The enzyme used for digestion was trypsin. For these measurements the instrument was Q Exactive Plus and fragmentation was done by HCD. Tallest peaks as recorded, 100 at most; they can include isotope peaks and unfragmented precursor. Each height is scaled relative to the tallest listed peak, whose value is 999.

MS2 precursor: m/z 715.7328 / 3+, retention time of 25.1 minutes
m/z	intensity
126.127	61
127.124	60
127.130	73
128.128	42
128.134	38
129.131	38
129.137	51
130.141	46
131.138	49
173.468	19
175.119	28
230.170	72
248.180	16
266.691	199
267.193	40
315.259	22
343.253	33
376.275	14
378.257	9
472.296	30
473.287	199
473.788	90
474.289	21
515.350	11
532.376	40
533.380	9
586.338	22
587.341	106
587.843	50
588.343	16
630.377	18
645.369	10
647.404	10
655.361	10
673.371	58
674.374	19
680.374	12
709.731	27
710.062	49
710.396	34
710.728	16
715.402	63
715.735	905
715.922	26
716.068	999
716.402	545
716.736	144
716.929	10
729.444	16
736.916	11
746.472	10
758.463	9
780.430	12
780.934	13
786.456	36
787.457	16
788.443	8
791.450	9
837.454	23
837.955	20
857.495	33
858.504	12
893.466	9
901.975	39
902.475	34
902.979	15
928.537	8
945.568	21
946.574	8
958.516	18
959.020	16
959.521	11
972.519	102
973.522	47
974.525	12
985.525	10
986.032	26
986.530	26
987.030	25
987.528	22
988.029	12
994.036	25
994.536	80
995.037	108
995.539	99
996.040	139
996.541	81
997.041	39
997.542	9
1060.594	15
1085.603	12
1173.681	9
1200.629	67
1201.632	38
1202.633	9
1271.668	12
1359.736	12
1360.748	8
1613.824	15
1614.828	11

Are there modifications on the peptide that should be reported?
Yes, record a TMT 6/10/11-plex tag on the N-terminus and a TMT 6/10/11-plex tag on K14.

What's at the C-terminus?
Arginine (R)

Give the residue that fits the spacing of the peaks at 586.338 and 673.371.
For a gap of 87.033, the match is serine (S), with residue mass 87.032.

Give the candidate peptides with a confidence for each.
(+229.16)-IENSIADLDAQVDK(+229.16)R, 99%

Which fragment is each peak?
{"716.07": "precursor³⁺ isotope", "715.74": "precursor³⁺", "716.40": "precursor³⁺ 2nd isotope", "266.69": "y2²⁺", "473.29": "y6²⁺", "716.74": "precursor³⁺ 3rd isotope", "587.34": "y8²⁺", "972.52": "b7", "473.79": "y6²⁺ isotope", "127.13": "tag reporter", "230.17": "cleaved tag", "1200.63": "b9", "126.13": "tag reporter", "127.12": "tag reporter", "673.37": "b4", "129.14": "tag reporter", "587.84": "y8²⁺ isotope", "710.06": "precursor-NH3³⁺", "131.14": "tag reporter", "973.52": "b7 isotope", "130.14": "tag reporter", "128.13": "tag reporter", "267.19": "y2²⁺ isotope", "532.38": "y2", "901.98": "y14²⁺", "129.13": "tag reporter", "1201.63": "b9 isotope", "128.13": "tag reporter", "786.46": "b5", "902.48": "y14²⁺ isotope", "710.40": "precursor-NH3³⁺ isotope", "857.50": "b6", "343.25": "b1", "472.30": "b2", "175.12": "y1", "709.73": "precursor-H2O³⁺", "837.45": "y13²⁺", "315.26": "a1", "586.34": "b3", "945.57": "y6", "474.29": "y6²⁺ 2nd isotope", "837.96": "y13²⁺ isotope", "674.37": "b4 isotope", "630.38": "y3-NH3", "710.73": "precursor-NH3³⁺ 2nd isotope", "588.34": "y8²⁺ 2nd isotope", "729.44": "y4-NH3", "787.46": "b5 isotope", "1060.59": "y7", "902.98": "y14²⁺ 2nd isotope", "1613.82": "b13", "780.93": "y12²⁺ isotope", "780.43": "y12²⁺", "1271.67": "b10", "858.50": "b6 isotope", "680.37": "y10²⁺", "974.53": "b7 2nd isotope", "1085.60": "b8", "1359.74": "y10", "515.35": "y2-NH3", "1614.83": "b13 isotope", "736.92": "y11²⁺", "647.40": "y3", "655.36": "b4-H2O", "746.47": "y4", "893.47": "y14-NH3²⁺", "1202.63": "b9 2nd isotope", "533.38": "y2 isotope", "1173.68": "y8", "758.46": "a5", "946.57": "y6 isotope", "928.54": "y6-NH3", "1360.75": "y10 isotope"}

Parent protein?
Uncharacterized protein (CTHT_0015210, G0S1X7, Chaetomium thermophilum), residues 119 to 133.